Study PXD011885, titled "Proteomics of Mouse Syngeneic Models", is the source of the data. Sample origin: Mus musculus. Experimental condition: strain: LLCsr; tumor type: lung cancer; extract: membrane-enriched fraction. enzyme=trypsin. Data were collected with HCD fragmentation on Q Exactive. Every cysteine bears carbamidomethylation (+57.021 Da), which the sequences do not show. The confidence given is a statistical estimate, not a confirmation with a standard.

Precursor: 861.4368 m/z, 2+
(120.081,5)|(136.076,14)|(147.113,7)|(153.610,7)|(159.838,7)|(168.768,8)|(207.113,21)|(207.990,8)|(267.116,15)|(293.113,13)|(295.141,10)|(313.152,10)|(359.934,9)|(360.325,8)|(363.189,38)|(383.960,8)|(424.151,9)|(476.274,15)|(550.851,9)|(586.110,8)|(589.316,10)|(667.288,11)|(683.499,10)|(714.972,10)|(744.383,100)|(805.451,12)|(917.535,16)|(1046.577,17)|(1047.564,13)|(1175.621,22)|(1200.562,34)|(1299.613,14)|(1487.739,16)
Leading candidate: SFPSQEELQTVISEK, 99%
Monoisotopic mass: 1720.8519 Da
Intensity explained: 51%
Backbone bonds with an ion: 7 of 14
Measured neutral mass: 1720.859 Da
Peptide ends: one end was not made by the enzyme
Residues whose order the peaks leave open: S1-F2, P3-Q5, L8-V11, S13-E14
Interpreted peaks: 147.113 -> y1, 363.189 -> y3, 476.274 -> y4, 917.535 -> y8, 1046.577 -> y9, 1175.621 -> y10, 744.383 -> y13++, 207.113 -> a2, 295.141 -> PSQ-H2O internal, 313.152 -> PSQ internal, 120.081 -> immonium F